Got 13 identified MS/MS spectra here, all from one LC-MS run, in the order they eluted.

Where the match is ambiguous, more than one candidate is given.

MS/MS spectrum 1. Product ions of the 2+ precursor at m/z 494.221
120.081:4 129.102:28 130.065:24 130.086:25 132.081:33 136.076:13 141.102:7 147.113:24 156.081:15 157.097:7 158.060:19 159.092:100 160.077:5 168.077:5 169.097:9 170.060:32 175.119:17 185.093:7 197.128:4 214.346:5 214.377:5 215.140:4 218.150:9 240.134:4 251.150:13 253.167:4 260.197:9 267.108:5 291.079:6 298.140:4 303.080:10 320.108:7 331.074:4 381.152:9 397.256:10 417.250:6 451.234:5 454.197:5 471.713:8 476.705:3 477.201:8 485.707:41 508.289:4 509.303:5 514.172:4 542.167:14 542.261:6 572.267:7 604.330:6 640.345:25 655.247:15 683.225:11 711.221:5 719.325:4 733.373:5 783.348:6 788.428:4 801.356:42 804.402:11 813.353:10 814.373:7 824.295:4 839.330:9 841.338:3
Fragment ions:
mz,ion
147.113,y1
260.197,y2
397.256,y3
640.345,y5
801.356,y6
841.338,b6
129.102,y1-H2O
130.086,y1-NH3
508.289,y4-H2O
783.348,y6-H2O
711.221,b5-NH3
320.108,a2
485.707,parent-NH3++
381.152,NEH internal
542.167,C[+58.0055]NEH internal
159.092,imm(W)
Shortlist: {"WC[+58.0055]NEHLK": "90%"}
Neutral mass: 986.427 Da

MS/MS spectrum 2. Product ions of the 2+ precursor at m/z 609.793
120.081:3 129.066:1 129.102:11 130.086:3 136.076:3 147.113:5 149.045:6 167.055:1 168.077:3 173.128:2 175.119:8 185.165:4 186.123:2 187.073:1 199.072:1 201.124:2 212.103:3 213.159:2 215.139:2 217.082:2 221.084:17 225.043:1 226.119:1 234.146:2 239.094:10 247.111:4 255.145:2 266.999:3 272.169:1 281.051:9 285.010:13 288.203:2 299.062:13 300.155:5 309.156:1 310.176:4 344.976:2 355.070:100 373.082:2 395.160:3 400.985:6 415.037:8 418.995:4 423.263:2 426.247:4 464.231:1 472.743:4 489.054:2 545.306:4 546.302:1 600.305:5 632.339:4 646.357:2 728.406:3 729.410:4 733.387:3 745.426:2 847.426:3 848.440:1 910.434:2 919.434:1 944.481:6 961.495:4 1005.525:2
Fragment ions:
mz,ion
175.119,y1
288.203,y2
545.306,y5
646.357,y6
733.387,y7
847.426,y8
944.481,y9
472.743,y9++
464.231,y9-NH3++
247.111,a2
Shortlist: {"LC[+58.0055]PNSTGAEIR": "90%"}
Source protein: 26S proteasome regulatory subunit 7 (Psmc2, P46471)
Position in protein: 376-386
Neutral mass: 1217.571 Da

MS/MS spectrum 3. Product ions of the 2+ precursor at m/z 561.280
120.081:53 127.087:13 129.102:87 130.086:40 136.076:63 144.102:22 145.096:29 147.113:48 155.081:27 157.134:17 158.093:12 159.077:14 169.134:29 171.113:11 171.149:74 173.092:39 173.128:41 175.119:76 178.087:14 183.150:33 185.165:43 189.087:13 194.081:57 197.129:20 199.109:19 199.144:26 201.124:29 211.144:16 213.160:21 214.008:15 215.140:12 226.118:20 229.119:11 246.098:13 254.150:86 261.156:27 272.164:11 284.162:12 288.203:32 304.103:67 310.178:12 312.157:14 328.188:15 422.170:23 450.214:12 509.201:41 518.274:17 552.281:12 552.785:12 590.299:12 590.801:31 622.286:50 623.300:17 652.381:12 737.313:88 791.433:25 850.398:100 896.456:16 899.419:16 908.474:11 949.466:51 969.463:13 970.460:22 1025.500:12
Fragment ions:
mz,ion
147.113,y1
261.156,y2
422.170,y3
509.201,y4
622.286,y5
737.313,y6
850.398,y7
949.466,y8
173.092,b2
129.102,y1-H2O
130.086,y1-NH3
155.081,b2-H2O
254.150,b3-H2O
145.096,a2
328.188,VLD internal
Shortlist: {"ATVLDLSC[+58.0055]NK": "90%"}
Source protein: Leucine-rich repeat-containing protein 59 (Lrrc59, Q922Q8)
Position in protein: 41-50
Neutral mass: 1120.545 Da

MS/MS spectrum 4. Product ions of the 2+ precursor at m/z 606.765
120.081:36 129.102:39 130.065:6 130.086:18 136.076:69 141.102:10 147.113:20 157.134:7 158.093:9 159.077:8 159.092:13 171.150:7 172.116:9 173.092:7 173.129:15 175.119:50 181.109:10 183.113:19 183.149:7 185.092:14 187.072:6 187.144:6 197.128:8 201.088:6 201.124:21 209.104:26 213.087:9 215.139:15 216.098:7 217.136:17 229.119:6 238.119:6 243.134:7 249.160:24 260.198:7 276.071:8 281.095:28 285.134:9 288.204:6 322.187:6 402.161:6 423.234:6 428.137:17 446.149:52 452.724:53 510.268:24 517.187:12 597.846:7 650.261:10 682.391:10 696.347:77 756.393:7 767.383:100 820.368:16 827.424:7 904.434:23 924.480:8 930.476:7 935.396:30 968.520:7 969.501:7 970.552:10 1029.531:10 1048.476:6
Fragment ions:
mz,ion
175.119,y1
322.187,y2
423.234,y3
510.268,y4
696.347,y5
767.383,y6
452.724,y7++
446.149,b3
517.187,b4
158.093,y1-NH3
428.137,b3-H2O
281.095,a2
181.109,HA-CO internal
209.104,HA internal
285.134,FH internal
120.081,imm(F)
159.092,imm(W)
Shortlist: {"C[+58.0055]FHAWSTFR": "90%"}
Source protein: Protein flightless-1 homolog (Flii, Q9JJ28)
Position in protein: 1259-1267
Neutral mass: 1211.515 Da

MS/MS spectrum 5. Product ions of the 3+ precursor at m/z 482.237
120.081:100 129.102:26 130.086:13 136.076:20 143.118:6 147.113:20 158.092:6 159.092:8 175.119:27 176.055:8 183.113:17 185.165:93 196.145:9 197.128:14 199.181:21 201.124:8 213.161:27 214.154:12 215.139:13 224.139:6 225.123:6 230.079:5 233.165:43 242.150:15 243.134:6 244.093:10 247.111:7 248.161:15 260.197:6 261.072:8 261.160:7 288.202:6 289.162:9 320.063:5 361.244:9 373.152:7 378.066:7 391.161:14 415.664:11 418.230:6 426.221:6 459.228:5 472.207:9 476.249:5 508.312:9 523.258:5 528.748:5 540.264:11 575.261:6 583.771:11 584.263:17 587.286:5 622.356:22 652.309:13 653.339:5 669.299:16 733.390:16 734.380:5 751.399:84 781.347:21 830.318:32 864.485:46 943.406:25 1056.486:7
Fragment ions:
mz,ion
175.119,y1
289.162,y2
426.221,y3
540.264,y4
830.318,y6
415.664,y6++
943.406,y7
472.207,y7++
1056.486,y8
528.748,y8++
261.160,b2
158.092,y1-NH3
583.771,y9-H2O++
584.263,y9-NH3++
233.165,a2
120.081,imm(F)
Shortlist: {"FLQLLC[+58.0055]ENHNR": "90%"}
Neutral mass: 1443.689 Da
Another precursor seems to contribute: VLENFLTK [z=2] - y1 147.113, b2 213.161, y2 248.161, y3 361.244, y4 508.312, y5 622.356, y6 751.399, y7 864.485

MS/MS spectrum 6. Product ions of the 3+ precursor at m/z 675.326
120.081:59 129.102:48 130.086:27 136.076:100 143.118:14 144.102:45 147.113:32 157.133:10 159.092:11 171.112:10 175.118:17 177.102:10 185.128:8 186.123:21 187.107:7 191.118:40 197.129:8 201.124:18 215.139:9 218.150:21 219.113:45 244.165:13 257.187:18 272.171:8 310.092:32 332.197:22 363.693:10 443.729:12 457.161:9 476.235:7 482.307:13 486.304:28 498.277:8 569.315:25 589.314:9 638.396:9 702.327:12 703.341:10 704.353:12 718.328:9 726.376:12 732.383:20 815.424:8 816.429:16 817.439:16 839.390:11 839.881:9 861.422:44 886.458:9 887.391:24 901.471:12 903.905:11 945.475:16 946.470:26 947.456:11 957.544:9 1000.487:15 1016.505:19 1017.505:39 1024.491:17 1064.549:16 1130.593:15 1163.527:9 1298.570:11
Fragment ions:
mz,ion
147.113,y1
218.150,y2
476.235,y4
589.314,y5
726.376,y6
363.693,y6++
887.391,y7
1000.487,y8
1163.527,y9
498.277,b4
569.315,b5
732.383,b6
861.422,b7
1024.491,b8
1298.570,b10
718.328,b11++
839.390,b13++
903.905,b14++
129.102,y1-H2O
130.086,y1-NH3
201.124,y2-NH3
136.076,imm(Y)
Shortlist: {"RQNVAYEYLC[+58.0055]HLEEAK": "90%"}
Neutral mass: 2022.956 Da

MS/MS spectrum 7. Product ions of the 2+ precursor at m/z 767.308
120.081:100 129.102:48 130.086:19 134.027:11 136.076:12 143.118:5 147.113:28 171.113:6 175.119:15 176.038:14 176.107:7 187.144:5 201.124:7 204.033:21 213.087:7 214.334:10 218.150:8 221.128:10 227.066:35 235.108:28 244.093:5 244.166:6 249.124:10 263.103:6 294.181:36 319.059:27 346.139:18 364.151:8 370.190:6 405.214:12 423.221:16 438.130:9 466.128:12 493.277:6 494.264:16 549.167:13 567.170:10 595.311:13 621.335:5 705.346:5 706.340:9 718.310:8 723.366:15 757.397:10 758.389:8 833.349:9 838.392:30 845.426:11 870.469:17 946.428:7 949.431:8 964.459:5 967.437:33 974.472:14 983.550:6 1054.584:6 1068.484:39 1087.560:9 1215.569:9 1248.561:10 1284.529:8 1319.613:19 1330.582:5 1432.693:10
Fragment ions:
mz,ion
147.113,y1
294.181,y2
423.221,y3
494.264,y4
595.311,y5
723.366,y6
838.392,y7
967.437,y8
1068.484,y9
1330.582,y11
204.033,b1
319.059,b2
466.128,b3
567.170,b4
129.102,y1-H2O
130.086,y1-NH3
405.214,y3-H2O
706.340,y6-NH3
949.431,y8-H2O
549.167,b4-H2O
176.038,a1
438.130,a3
221.128,FT-CO internal
235.108,DF-CO internal
244.093,DQ internal
249.124,FT internal
263.103,DF internal
346.139,DFT-H2O internal
364.151,DFT internal
120.081,imm(F)
Shortlist: {"[+42.0106]-C[+58.0055]DFTEDQTAEFK": "90%"}
Source protein: Myosin light polypeptide 6 (Myl6, Q60605)
Position in protein: 2-13
Neutral mass: 1532.601 Da

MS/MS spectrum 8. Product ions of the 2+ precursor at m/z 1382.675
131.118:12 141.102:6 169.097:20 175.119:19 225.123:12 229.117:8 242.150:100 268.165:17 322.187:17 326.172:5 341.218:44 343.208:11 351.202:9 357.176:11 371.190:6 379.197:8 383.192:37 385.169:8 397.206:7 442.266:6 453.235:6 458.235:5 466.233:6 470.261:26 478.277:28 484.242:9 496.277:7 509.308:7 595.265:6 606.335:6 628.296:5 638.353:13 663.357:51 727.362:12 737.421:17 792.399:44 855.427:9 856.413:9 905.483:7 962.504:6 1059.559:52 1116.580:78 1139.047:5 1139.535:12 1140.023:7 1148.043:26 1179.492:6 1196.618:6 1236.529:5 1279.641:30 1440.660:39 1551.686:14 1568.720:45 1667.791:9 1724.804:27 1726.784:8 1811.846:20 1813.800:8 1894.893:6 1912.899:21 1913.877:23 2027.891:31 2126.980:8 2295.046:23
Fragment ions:
mz,ion
175.119,y1
322.187,y2
478.277,y4
606.335,y5
663.357,y6
792.399,y7
905.483,y8
962.504,y9
1059.559,y10
1116.580,y11
1279.641,y12
1440.660,y13
1568.720,y14
1667.791,y15
1724.804,y16
1811.846,y17
1912.899,y18
2126.980,y20
1148.043,y22++
242.150,b2
341.218,b3
470.261,b4
638.353,b6
737.421,b7
1196.618,b12
1551.686,y14-NH3
1139.535,y22-NH3++
225.123,b2-NH3
453.235,b4-NH3
442.266,a4
141.102,PA-CO internal
169.097,PA internal
229.117,VE internal
268.165,PAV internal
326.172,VEP internal
357.176,QVE internal
383.192,PAVD internal
397.206,VEPA internal
484.242,PAVDT internal
Shortlist: {"LQVEPAVDTSGVQC[+58.0055]YGPGIEGQGVFR": "90%"}
Source protein: Filamin-A (Flna, Q8BTM8)
Position in protein: 1247-1272
Neutral mass: 2763.335 Da

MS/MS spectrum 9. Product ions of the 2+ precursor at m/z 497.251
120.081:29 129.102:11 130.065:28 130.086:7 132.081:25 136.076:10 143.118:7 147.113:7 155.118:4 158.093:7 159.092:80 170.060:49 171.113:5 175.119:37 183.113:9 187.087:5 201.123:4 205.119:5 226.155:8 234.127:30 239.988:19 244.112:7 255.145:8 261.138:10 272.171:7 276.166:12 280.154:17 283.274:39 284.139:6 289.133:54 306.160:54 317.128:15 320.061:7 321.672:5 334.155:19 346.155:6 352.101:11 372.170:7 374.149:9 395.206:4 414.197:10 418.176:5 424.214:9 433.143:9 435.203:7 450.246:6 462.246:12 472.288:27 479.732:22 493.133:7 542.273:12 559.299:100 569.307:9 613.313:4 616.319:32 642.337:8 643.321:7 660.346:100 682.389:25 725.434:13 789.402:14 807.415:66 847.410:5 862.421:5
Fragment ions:
mz,ion
175.119,y1
276.166,y2
462.246,y3
559.299,y4
280.154,y4++
660.346,y5
807.415,y6
334.155,b2
435.203,b3
158.093,y1-NH3
542.273,y4-NH3
642.337,y5-H2O
643.321,y5-NH3
321.672,y5-H2O++
789.402,y6-H2O
395.206,y6-H2O++
306.160,a2
284.139,PW internal
120.081,imm(F)
159.092,imm(W)
Shortlist: {"WFTPWTR": "99%"}
Source protein: Glutamine-dependent NAD(+) synthetase (Nadsyn1, Q711T7)
Position in protein: 128-134
Neutral mass: 992.487 Da
Residues the ladder does not order: none

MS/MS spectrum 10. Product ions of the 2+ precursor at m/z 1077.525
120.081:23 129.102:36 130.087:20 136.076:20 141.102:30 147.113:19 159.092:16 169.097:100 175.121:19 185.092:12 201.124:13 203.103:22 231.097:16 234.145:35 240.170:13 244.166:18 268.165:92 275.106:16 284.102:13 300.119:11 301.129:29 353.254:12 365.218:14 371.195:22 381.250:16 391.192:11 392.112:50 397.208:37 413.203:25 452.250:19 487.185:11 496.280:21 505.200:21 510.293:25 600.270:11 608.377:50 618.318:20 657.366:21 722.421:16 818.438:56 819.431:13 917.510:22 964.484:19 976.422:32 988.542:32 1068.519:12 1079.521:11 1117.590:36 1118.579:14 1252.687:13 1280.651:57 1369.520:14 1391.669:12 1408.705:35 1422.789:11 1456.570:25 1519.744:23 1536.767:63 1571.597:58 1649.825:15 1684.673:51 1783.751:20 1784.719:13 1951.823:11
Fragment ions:
mz,ion
175.121,y1
391.192,y3
618.318,y5
818.438,y7
917.510,y8
988.542,y9
1117.590,y10
1280.651,y11
1408.705,y12
1536.767,y13
231.097,b2
392.112,b3
505.200,b4
1649.825,b14
1391.669,y12-NH3
1519.744,y13-NH3
487.185,b4-H2O
600.270,b5-H2O
203.103,a2
1068.519,parent-H2O++
136.076,imm(Y)
Shortlist: {"TEC[+58.0055]LIQQYEAVSLLNSER": "90%"}
Source protein: Microtubule-actin cross-linking factor 1, isoforms 6/7 (Macf1, Q69ZZ9)
Position in protein: 1676-1693
Neutral mass: 2153.035 Da

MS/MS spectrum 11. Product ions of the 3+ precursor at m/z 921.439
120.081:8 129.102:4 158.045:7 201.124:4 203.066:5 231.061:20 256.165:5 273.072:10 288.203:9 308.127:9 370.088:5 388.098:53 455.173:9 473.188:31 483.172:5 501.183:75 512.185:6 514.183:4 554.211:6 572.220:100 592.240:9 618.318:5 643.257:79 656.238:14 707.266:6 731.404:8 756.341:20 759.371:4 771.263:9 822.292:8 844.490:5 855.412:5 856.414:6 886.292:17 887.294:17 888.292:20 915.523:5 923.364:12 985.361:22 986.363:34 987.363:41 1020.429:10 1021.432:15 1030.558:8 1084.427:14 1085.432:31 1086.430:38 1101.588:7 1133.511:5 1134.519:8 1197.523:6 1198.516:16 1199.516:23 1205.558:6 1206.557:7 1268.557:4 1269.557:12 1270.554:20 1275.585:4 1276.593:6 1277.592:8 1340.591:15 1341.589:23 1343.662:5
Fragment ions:
mz,ion
288.203,y2
618.318,y5
731.404,y6
844.490,y7
915.523,y8
1030.558,y9
1101.588,y10
759.371,b7
Shortlist: {"LQM[+15.9949]EAGLC[+58.0055]EEQLNQADALLQSDIR": "90%"}
Source protein: Plectin (Plec, Q9QXS1)
Position in protein: 549-572
Neutral mass: 2761.295 Da

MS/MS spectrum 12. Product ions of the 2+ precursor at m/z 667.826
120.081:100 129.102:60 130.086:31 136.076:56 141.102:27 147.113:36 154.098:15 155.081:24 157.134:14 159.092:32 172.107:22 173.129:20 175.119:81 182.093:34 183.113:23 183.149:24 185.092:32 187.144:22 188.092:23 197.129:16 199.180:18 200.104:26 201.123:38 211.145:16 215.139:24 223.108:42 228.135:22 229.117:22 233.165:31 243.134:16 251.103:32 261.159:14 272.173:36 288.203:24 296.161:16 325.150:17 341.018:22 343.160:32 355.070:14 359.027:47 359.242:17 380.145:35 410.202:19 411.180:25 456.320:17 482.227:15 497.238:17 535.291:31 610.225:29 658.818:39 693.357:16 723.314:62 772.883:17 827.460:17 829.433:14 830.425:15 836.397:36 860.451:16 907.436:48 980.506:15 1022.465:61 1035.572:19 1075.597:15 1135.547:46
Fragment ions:
mz,ion
175.119,y1
288.203,y2
610.225,y4
723.314,y5
836.397,y6
907.436,y7
1022.465,y8
1135.547,y9
200.104,b2
182.093,b2-H2O
296.161,b3-NH3
410.202,b4-H2O
482.227,b5-NH3
172.107,a2
658.818,parent-H2O++
Shortlist: {"QAIDAILC[+58.0055]C[+58.0055]LR": "90%"}
Source protein: 2'-5'-oligoadenylate synthase 3 (Oas3, Q8VI93)
Position in protein: 488-498
Neutral mass: 1333.637 Da

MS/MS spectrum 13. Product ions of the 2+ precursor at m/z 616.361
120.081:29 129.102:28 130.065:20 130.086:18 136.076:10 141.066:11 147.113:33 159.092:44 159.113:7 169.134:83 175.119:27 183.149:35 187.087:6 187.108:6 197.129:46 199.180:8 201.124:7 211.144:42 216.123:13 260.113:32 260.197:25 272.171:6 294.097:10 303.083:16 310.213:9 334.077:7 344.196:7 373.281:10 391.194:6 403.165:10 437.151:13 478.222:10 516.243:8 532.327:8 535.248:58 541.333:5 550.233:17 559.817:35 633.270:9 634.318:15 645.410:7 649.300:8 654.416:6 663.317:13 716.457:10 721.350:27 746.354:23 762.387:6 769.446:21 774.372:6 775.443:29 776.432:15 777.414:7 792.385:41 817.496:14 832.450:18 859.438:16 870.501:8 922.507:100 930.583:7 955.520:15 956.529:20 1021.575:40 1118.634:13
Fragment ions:
mz,ion
147.113,y1
260.197,y2
373.281,y3
775.443,y6
922.507,y7
1021.575,y8
1118.634,y9
559.817,y9++
211.144,b2
310.213,b3
746.354,b6
859.438,b7
129.102,y1-H2O
130.086,y1-NH3
183.149,a2
344.196,PVF internal
403.165,C[+58.0055]QL internal
437.151,FC[+58.0055]Q internal
550.233,FC[+58.0055]QL internal
633.270,PVFC[+58.0055]Q internal
120.081,imm(F)
Shortlist: {"LPVFC[+58.0055]QLILK": "90%"}
Source protein: Inverted formin-2 (Inf2, Q0GNC1)
Position in protein: 787-796
Neutral mass: 1230.707 Da

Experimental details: The sample comes from Mus musculus. Immunoprecipitation-mass spectrometry with an anti-ASC antibody was used to find proteins that interact with ASC during NLRP3 inflammasome stimulation. Wild-type and Asc knockout mouse bone marrow-derived macrophages were stimulated with LPS and ATP. The knockout IP serves as the background control. Sample conditions: material: bone marrow-derived macrophages; genotype: wild type; treatment: LPS plus ATP; dose: LPS 500 ng/mL, ATP 5 mM; extract: anti-ASC immunoprecipitation. For digestion, trypsin was used. The instrument was Q Exactive HF, and the fragmentation method was HCD.